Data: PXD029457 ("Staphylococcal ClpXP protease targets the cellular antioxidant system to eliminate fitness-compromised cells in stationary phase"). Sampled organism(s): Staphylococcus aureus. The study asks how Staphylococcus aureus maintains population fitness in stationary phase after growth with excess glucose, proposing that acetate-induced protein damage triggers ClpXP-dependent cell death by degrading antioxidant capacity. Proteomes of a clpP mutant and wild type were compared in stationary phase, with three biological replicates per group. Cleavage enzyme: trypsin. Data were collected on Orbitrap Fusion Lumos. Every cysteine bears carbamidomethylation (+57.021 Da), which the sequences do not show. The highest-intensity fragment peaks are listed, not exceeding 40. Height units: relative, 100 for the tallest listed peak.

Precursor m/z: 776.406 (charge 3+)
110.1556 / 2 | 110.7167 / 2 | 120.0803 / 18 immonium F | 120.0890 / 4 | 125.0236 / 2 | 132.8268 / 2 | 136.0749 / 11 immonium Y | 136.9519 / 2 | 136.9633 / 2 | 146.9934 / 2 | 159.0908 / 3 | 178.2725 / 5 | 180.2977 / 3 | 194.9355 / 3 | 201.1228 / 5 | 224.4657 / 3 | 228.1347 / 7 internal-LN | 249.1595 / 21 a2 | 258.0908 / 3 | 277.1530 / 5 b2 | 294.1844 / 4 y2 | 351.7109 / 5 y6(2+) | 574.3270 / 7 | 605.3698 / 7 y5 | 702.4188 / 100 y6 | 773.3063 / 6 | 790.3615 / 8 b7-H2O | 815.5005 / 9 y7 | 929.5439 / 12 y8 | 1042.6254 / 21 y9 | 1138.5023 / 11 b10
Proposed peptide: YIATETEMQAFLNLPPTLFK (0.90)
PTMs: none
Elemental formula: C109H167N23O31S
Matched intensity: 81%
Bonds covered: 8 of 19
Precursor neutral mass: 2326.196 Da